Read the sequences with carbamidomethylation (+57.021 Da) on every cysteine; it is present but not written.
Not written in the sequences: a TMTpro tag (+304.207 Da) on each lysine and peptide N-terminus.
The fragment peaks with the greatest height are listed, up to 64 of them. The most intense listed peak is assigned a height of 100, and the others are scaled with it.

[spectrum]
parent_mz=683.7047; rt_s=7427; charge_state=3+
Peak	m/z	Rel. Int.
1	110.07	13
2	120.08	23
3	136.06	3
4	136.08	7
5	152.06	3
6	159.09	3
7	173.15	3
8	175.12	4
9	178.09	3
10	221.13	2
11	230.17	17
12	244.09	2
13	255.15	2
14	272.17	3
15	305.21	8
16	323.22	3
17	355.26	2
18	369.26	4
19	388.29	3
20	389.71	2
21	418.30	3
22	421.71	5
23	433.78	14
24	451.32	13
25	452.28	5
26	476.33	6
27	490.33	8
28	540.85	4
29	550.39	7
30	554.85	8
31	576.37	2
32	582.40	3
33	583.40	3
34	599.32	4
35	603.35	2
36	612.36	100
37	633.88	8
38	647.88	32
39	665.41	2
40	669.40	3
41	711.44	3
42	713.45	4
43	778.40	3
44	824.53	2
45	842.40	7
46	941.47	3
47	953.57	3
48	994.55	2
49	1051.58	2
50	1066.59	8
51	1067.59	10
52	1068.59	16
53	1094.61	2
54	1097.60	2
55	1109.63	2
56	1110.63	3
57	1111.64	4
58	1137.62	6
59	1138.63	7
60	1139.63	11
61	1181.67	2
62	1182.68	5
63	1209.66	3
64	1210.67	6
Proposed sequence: FM(ox)QDVFTFYVK [0.99]
PTMs: oxidation on M2
Molecular formula: C86[13C]14H147N15[15N]4O24S
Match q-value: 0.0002
From protein: Protocadherin-7 (PCDH7, O60245)
Protein positions: 639-649
Protein's organism: Homo sapiens
Observed mass: 2048.092 Da
Order taken from the database: Q3-D4, F6-F8
Fragment assignments: 120.08 = immonium F; 136.08 = immonium Y; 305.21 = tag ion; 451.32 = y1; 452.28 = b1; 550.39 = y2; 599.32 = b2; 713.45 = y3; 778.40 = b4-CH4SO; 842.40 = b4; 941.47 = b5

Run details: The sample is from Homo sapiens. Cleavage enzyme: trypsin. Instrument and fragmentation method: Orbitrap Exploris 480, HCD.